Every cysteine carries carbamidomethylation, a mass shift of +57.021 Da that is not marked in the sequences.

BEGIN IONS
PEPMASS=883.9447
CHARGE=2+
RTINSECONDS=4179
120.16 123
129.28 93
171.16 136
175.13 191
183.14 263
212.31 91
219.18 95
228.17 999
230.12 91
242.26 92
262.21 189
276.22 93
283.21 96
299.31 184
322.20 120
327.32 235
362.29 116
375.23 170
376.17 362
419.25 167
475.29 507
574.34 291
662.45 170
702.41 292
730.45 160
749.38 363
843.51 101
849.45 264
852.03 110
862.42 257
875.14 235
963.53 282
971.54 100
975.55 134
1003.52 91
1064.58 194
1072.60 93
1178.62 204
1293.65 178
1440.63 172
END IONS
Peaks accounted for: {"y1": 175.13, "y2": 262.21, "y3": 376.17, "y4": 475.29, "y5": 574.34, "y6": 702.41, "y7": 849.45, "y8": 963.53, "y9": 1064.58, "y10": 1178.62, "y11": 1293.65, "y12": 1440.63, "b2": 129.28, "b3": 228.17, "b4": 327.32, "a4": 299.31, "parent-H2O++": 875.14, "imm(F)": 120.16}
Leading candidate: GAVVFDNTNFQVVNSR (confidence 99%)
Modifications: none | Monoisotopic mass: 1765.8747 Da | Precursor error: +0.1 ppm | Bond coverage: 14 of 15 | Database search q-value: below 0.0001 | Order not fixed by the main ion series: G1-A2

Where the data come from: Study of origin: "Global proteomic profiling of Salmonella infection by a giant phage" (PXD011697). The analysed material came from Salmonella phage SPN3US. Sample details: material: cells; medium: M9CA medium with glucose. Digestion protease: trypsin. Data acquired on Orbitrap Fusion Lumos. Fragment masses are of low resolution, good to about 0.5 m/z.